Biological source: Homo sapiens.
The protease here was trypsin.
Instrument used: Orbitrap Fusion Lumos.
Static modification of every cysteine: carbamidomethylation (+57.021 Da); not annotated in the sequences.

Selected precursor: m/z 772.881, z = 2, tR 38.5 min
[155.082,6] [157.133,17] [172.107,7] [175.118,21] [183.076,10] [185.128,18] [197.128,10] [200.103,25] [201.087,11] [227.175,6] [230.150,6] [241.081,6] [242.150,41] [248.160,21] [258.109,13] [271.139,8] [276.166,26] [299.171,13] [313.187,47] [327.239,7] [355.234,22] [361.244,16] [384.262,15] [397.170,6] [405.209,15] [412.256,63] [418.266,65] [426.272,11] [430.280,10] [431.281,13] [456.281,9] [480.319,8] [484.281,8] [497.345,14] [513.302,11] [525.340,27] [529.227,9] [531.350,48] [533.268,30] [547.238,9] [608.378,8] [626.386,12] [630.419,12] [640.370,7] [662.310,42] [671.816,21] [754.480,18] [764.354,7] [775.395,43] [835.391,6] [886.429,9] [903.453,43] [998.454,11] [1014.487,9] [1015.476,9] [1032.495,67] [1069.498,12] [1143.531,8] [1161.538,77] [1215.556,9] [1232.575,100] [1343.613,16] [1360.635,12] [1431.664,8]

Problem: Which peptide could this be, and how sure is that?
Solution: {"LAQAEEQLEQETR": "very high, 99%"}

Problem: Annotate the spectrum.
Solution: a2 (157.133), int. AQ-28 (172.107), y1 (175.118), int. AE-18 (183.076), b2 (185.128), int. AQ (200.103), int. AE (201.087), int. QL (242.150), int. EQ (258.109), int. AQA (271.139), y2 (276.166), b3 (313.187), y3 (405.209), y4 (533.268), y5 (662.310), y11-18^2 (671.816), y6 (775.395), y7-17 (886.429), y7 (903.453), y8-18 (1014.487), y8-17 (1015.476), y8 (1032.495), y9-18 (1143.531), y9 (1161.538), y10-17 (1215.556), y10 (1232.575), y11-17 (1343.613), y11 (1360.635), y12 (1431.664)

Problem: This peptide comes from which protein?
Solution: Myosin-14 (MYH14, Q7Z406), residues 1840 to 1852.